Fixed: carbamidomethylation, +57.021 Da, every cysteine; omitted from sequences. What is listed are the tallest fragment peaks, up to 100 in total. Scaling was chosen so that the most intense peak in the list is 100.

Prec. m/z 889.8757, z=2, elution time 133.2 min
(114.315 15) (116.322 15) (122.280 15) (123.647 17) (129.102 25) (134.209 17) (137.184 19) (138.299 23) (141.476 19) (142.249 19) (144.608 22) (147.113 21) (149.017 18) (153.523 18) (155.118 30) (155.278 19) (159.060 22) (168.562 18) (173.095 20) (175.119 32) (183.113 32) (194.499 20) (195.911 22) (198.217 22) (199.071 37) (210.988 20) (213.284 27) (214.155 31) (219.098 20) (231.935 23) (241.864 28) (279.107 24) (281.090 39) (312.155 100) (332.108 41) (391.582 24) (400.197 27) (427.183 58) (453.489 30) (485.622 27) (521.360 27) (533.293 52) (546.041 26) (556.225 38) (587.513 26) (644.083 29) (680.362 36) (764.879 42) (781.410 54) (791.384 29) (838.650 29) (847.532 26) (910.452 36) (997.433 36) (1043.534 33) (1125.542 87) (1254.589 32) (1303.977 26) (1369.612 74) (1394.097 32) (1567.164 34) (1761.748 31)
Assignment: S[+79.9663]LEDESQETFGSLEK, 0.99
Elemental formula: C71H112N17O34P | Bond coverage: 9 of 14 | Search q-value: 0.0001 | Protein match: Nestin (Nes, Q6P5H2) | Residues: 1010-1024 | Measured neutral mass: 1777.737 Da | Order not shown by the fragments: S1-L2, S6-Q7, G11-E14
Peak labels: 129.102 y1-18 | 147.113 y1 | 183.113 b2-98 | 281.090 b2 | 312.155 b3-98 | 332.108 internal DES | 427.183 b4-98 | 533.293 y5 | 556.225 b5-98 | 680.362 y6 | 781.410 y7 | 910.452 y8 | 1125.542 y10 | 1254.589 y11 | 1369.612 y12

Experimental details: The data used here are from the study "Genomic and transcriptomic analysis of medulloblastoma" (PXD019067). The sample under study is from Mus musculus. Proteins were cut into peptides with trypsin. Mass spectrometer: LTQ Orbitrap Elite.